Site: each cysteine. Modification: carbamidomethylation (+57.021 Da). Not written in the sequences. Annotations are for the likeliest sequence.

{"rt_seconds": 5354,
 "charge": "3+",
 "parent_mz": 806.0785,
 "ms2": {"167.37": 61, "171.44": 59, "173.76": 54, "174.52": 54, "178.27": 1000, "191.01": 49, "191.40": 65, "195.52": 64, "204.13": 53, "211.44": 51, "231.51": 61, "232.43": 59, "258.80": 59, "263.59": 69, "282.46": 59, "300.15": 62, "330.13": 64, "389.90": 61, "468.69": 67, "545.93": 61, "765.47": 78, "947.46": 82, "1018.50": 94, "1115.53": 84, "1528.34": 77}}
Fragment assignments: 204.13 y2, 947.46 y9, 1018.50 y10, 1115.53 b11
Rank 1: GPELAAQPSTYLAVAEELADVSGK - tentative, 60%

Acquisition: Putamen and entorhinal cortex patches lysed in RIPA; 5 µg protein short SDS-PAGE, in-gel trypsin digestion, peptide extraction; label-free LC-MS/MS on Orbitrap Fusion Lumos. Recorded for this sample: organism: Papio (baboon). Digested with trypsin. Peptides were fragmented with HCD and the spectra were recorded on Orbitrap Fusion Lumos.